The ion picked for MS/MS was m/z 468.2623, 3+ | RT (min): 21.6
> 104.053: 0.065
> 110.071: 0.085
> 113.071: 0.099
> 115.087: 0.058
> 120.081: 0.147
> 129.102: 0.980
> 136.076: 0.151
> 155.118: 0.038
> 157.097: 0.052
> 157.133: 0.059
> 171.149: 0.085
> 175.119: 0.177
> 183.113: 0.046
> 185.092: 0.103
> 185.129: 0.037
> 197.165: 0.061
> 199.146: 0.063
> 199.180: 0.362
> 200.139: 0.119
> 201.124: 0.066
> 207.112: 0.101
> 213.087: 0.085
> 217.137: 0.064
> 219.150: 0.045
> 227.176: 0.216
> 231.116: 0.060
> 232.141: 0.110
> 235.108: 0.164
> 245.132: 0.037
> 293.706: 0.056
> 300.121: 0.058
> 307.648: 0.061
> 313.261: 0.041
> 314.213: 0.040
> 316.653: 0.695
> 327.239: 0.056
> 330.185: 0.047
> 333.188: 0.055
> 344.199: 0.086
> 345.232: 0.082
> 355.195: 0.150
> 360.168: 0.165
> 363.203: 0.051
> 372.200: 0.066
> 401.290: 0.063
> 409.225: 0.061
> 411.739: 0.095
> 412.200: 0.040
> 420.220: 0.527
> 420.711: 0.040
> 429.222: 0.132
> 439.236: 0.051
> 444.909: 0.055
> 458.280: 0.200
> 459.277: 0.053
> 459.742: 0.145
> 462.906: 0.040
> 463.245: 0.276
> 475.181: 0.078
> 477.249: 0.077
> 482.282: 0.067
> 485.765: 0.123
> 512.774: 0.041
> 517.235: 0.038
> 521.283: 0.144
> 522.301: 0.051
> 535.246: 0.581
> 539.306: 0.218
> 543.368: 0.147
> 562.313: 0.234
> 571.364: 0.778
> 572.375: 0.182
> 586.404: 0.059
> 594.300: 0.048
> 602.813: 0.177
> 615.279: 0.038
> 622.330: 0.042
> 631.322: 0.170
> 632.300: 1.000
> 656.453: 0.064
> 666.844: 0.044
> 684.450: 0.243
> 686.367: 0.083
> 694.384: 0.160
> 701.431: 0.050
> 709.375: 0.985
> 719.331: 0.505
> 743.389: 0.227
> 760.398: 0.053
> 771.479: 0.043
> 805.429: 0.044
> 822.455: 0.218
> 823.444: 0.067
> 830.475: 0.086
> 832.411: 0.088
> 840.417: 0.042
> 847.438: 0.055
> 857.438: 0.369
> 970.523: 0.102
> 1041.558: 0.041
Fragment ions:
175.12	y1
232.14	y2
333.19	y3
420.22	y4
535.25	y5
632.30	y6
316.65	y6++
719.33	y7
360.17	y7++
832.41	y8
327.24	b3
458.28	b4
571.36	b5
684.45	b6
771.48	b7
517.24	y5-H2O
615.28	y6-NH3
307.65	y6-H2O++
155.12	b3-H2O++
543.37	a5
656.45	a6
300.12	int(SPD)
330.19	int(VVM)
344.20	int(VMI)
104.05	imm M
Rank 1: KVVMIISPDSTGR
Estimated confidence: 99%
Alternative assignments: none close
Monoisotopic mass: 1401.7650 Da; Share of listed intensity explained: 39%; Cleavages seen: 10 of 12; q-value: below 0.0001; Source protein: Uncharacterized protein (Amuc_0174, B2ULX4); Protein positions: 252-264; Taxon: Akkermansia muciniphila; Observed mass: 1401.765 Da

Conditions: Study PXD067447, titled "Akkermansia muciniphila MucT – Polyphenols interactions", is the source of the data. Species sampled: Akkermansia muciniphila ATCC BAA-835. Recorded for this sample: strain: MucT (ATCC BAA-835); material: cells; medium: basal medium; treatment: vehicle control; time: 12 h. Digestion was done with trypsin. Fragment spectra were generated by HCD and measured on Orbitrap Exploris 480.